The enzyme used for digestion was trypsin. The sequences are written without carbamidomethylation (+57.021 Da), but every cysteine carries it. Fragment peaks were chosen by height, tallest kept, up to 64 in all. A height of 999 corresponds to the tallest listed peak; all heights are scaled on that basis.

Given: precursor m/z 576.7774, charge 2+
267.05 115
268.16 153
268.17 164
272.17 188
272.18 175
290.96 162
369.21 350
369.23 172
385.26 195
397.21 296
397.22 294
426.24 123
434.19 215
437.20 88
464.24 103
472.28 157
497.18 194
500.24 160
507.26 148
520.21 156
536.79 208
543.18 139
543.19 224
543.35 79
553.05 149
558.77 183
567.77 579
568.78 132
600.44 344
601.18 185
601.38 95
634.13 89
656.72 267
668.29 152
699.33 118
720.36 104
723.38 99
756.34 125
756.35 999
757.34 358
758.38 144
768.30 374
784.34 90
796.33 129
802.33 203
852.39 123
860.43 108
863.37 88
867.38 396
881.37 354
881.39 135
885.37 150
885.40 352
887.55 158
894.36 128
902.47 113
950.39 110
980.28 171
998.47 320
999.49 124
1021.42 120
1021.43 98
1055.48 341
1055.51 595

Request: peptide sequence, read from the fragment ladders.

The precursor ion at m/z 576.7774 carries charge 2+, so its neutral mass is 1151.540 Da.

From the C-terminus, the y series, with water plus one proton (19.018) as its origin:
y(n) 385.26: +366.24 = an unassigned stretch
y(n) 699.33: +314.07 = an unassigned stretch
y(n) 756.35: +57.02 = G
y(n) 885.40: +129.05 = E
y(n) 998.47: +113.07 = L/I
y(n) 1055.48: +57.01 = G
MH+ - last y ion: 97.07 = P

b series, read from the N-terminus, starting from a proton (1.007):
b(n) 268.17: +267.16 = an unassigned stretch
b(n) 397.21: +129.04 = E
b(n) 768.30: +371.09 = an unassigned stretch
b(n) 881.39: +113.09 = L/I
From the end of the b ladder to the whole peptide (MH+, less water): 253.15 = perhaps P + R (order unknown)

Sequence with mass gaps: PGLEG[gap 314.07]L[gap 253.15]. Read L as L or I.

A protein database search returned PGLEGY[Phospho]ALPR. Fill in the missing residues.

The gap of 314.07 is Y[Phospho]A, calculated 314.067.
The gap of 253.15 is PR, calculated 253.154.
Peptide mass: 1151.538 Da (calculated).

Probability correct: 99%
Identified fragments:
268.17	b_3
385.26	y_3
397.21	b_4
434.19	y_7-H2O^2
567.77	precursor-H2O^2
699.33	y_5
756.35	y_6
768.30	b_7
863.37	b_8-H2O
867.38	y_7-H2O
881.39	b_8
885.40	y_7
998.47	y_8
1055.48	y_9